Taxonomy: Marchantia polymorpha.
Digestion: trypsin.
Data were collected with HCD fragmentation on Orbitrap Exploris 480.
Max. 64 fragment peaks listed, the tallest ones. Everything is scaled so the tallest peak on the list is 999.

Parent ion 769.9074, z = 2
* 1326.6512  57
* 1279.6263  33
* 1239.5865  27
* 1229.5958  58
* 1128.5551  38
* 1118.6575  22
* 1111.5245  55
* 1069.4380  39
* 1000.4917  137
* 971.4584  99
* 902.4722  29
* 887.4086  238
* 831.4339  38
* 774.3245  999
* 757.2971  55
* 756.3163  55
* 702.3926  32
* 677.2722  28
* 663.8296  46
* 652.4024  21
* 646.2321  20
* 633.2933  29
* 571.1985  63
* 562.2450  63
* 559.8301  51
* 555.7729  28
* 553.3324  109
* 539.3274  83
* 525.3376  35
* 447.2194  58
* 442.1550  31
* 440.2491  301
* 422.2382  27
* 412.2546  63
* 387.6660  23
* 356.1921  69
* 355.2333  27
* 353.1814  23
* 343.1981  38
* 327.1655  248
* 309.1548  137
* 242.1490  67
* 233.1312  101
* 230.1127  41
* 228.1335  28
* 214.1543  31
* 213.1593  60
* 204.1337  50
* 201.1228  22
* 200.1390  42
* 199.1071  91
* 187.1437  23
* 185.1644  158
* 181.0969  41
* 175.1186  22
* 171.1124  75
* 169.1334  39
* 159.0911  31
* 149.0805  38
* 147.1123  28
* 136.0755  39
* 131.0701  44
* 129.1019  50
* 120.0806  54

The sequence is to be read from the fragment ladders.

Since the precursor at m/z 769.9074 has charge 2+, its neutral mass is 1537.800 Da.

y series from the C-terminal end, starting value H2O + H+ (19.018):
y1 147.1123: +128.0945 = K
y2 204.1337: +57.0214 = G
y4 447.2194: +243.0857 = tentatively D + Q, or E + N, or G + W, order unknown
y5 562.2450: +115.0256 = D
y6 677.2722: +115.0272 = D
y7 774.3245: +97.0523 = P
y8 887.4086: +113.0841 = L/I
y9 1000.4917: +113.0831 = L/I
y10 1128.5551: +128.0634 = Q
y11 1229.5958: +101.0407 = T
y12 1326.6512: +97.0554 = P
Last y ion to whole peptide (MH+): 212.16 = tentatively L/I + V, order unknown

In the b series, reading runs from the N-terminus and begins at a proton (1.007):
b2 213.1593: +212.1520 = tentatively L/I + V, order unknown
b? 652.4024: +439.2431 = an open gap

Putting the steps together: (212.1520 Da)PTQLLPDD(243.0857 Da)GK. This is not a full sequence. I and L are not distinguished.

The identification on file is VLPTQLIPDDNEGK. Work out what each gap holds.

- VL: calculated 212.152, observed 212.1520
- NE: calculated 243.086, observed 243.0857
Whole peptide: calculated 1537.799 Da, measured 1537.800.

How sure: 99%
Peak assignments: 129.1019 = y1-H2O+ | 147.1123 = y1+ | 171.1124 = int(PT-CO) | 181.0969 = int(PT-H2O) | 185.1644 = a2+ | 199.1071 = int(PT) | 204.1337 = y2+ | 213.1593 = b2+ | 214.1543 = int(QL-CO) | 230.1127 = int(TQ) | 242.1490 = int(QL) | 309.1548 = int(PTQ-H2O) | 327.1655 = int(PTQ) | 343.1981 = int(TQL) | 355.2333 = int(QLI) | 387.6660 = y7++ | 440.2491 = int(LPTQ) | 442.1550 = int(PDDN) | 447.2194 = y4+ | 553.3324 = int(PTQLI) | 555.7729 = y10-H2O++ | 562.2450 = y5+ | 571.1985 = int(PDDNE) | 652.4024 = b6+ | 663.8296 = y12++ | 677.2722 = y6+ | 756.3163 = y7-H2O+ | 757.2971 = y7-NH3+ | 774.3245 = y7+ | 887.4086 = y8+ | 1000.4917 = y9+ | 1111.5245 = y10-NH3+ | 1128.5551 = y10+ | 1229.5958 = y11+ | 1326.6512 = y12+